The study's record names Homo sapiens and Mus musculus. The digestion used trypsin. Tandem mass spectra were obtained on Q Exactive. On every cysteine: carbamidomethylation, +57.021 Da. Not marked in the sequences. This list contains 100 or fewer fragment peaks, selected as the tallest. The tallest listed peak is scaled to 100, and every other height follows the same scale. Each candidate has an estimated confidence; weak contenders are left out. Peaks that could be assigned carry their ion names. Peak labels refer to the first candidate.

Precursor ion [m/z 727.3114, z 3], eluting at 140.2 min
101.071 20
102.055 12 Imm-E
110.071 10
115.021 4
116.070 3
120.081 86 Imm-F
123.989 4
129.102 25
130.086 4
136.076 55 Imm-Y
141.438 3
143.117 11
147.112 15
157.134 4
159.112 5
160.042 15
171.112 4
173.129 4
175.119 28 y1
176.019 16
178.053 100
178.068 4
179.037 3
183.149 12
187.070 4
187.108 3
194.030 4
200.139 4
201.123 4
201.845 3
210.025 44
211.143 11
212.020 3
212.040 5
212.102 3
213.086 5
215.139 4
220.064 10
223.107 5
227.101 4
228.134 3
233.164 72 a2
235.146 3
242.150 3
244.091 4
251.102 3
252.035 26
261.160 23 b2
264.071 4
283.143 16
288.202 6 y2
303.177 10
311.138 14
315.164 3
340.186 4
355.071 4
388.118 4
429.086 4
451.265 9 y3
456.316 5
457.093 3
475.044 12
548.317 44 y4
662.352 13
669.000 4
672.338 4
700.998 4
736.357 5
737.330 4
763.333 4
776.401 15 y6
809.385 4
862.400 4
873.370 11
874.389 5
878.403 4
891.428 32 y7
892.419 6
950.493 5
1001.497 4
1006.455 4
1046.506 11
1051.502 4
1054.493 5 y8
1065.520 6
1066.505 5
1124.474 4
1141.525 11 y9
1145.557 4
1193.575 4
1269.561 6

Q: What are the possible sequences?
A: FLGSNDEEM(ox)SYDNNPYIR [high, 99%]

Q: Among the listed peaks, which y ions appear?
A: y1, y2, y3, y4, y6, y7, y8 and y9.